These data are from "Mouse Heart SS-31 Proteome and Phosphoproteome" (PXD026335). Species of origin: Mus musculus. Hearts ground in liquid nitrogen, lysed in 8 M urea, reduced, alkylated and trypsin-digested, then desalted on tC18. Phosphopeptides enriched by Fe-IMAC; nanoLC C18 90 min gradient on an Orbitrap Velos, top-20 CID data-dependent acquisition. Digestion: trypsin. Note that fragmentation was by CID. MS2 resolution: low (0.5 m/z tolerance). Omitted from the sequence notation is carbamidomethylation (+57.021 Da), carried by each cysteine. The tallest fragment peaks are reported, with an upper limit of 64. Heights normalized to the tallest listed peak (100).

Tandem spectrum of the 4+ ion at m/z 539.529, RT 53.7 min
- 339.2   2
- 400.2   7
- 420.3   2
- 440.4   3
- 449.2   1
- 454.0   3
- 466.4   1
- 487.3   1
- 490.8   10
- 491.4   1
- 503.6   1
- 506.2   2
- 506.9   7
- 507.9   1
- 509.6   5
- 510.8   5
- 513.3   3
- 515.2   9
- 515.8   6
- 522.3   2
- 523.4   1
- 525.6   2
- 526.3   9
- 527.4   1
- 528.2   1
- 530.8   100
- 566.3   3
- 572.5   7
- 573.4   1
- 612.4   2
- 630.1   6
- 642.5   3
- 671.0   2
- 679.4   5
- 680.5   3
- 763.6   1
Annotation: 572.5 [y10++], 630.1 [y11++], 612.4 [b6], 506.9 [b10++], 526.3 [b11-H2O++], 515.2 [precursor-H3PO4++++]
Assignment: KPLSVSPSTDGLRSPS[+79.9663]PPPR [50%]; KPLSVSPSTDGLRS[+79.9663]PSPPPR [40%]